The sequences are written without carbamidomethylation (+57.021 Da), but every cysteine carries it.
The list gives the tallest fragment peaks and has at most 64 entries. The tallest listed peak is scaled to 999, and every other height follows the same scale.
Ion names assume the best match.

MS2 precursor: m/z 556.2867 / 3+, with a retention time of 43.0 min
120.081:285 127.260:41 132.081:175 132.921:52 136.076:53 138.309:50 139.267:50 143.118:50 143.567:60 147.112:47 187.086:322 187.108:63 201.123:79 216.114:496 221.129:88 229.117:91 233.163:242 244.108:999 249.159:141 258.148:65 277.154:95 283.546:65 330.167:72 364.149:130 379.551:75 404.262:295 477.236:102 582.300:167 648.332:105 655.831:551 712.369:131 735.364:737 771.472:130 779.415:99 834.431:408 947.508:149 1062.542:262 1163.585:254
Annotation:
| m/z | ion |
|---|---|
| 147.112 | y1 |
| 404.262 | y3 |
| 648.332 | y5 |
| 735.364 | y6 |
| 834.431 | y7 |
| 947.508 | y8 |
| 1062.542 | y9 |
| 1163.585 | y10 |
| 582.300 | y10++ |
| 655.831 | y11++ |
| 712.369 | y12++ |
| 244.108 | b2 |
| 216.114 | a2 |
| 187.108 | int VS |
| 201.123 | int DL-CO |
| 229.117 | int DL |
| 330.167 | int TDL |
| 364.149 | int FTD |
| 477.236 | int IFTD |
| 120.081 | F immonium |
Plausible peptides:
#1 GWIFTDLVSEDTRK: firm, 99%
Mods: none
Chemical formula: C75H115N19O24
Monoisotopic mass: 1665.8362 Da
Matched intensity: 75%
Source protein: Nuclear protein localization protein 4 homolog (NPLOC4, Q8TAT6)
Species: Homo sapiens
Neutral mass: 1665.838 Da
Residues the ladder does not order: G1-W2, E10-D11, T12-R13

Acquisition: Taxon: Homo sapiens. Sample conditions: run type: fraction series; strain: Hep3B; material: cells; health: hepatocellular carcinoma; method: Q Exactive, data-dependent LC-MS/MS; fraction: fraction 12. Fragmentation method: HCD.